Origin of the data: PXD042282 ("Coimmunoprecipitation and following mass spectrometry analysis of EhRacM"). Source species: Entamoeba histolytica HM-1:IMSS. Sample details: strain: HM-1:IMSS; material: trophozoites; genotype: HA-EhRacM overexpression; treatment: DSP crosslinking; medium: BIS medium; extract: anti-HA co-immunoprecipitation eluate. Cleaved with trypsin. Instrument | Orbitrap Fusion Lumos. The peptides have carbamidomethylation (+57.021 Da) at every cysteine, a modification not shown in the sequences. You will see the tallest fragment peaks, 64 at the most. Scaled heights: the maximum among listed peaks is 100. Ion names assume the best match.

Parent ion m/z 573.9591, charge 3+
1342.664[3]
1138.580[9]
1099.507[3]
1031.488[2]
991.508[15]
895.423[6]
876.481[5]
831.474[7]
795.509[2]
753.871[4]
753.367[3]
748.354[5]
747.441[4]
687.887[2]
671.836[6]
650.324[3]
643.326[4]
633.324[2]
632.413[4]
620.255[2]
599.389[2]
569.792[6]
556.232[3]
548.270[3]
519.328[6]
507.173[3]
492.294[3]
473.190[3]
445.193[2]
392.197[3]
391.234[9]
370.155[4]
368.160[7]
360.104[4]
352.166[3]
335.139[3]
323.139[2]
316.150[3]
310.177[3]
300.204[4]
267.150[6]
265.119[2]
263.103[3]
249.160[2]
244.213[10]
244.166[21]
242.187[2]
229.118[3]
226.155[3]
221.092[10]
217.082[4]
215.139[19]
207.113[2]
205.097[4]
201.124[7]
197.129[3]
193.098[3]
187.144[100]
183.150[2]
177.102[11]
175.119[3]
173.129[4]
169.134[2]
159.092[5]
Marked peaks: a2+ (187.144), y2+ (244.166), b2+ (215.139), y8+ (991.508), int. GF-CO (177.102), int. YG (221.092), y9+ (1138.580), y3+ (391.234), int. DI-CO (201.124), int. YGF (368.160), y11++ (671.836), y9++ (569.792), y4+ (519.328), y7+ (876.481), y10++ (643.326), y6+ (747.441), int. GF (205.097), int. DED (360.104), y5+ (632.413), y12++ 13C (753.871), int. DI (229.118), int. DEDI (473.190), int. GFF (352.166), int. FDED (507.173), int. YG-CO (193.098), b2-H2O+ (197.129), y11+ (1342.664), y12++ (753.367), int. FD (263.103), y2-H2O+ (226.155), int. IK (242.187)
Call: TLYGFFDEDIKFPK
Confidence: near certain, 99%
Calculated monoisotopic mass: 1718.8556 Da
Intensity explained: 71%
Backbone bonds with an ion: 11 of 13
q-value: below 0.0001
Protein: Ubiquitin carboxyl-terminal hydrolase (EHI_012290, C4LTM2)
Location: 115-128
Taxon: Entamoeba histolytica
Order not fixed by the main ion series: T1-L2, P13-K14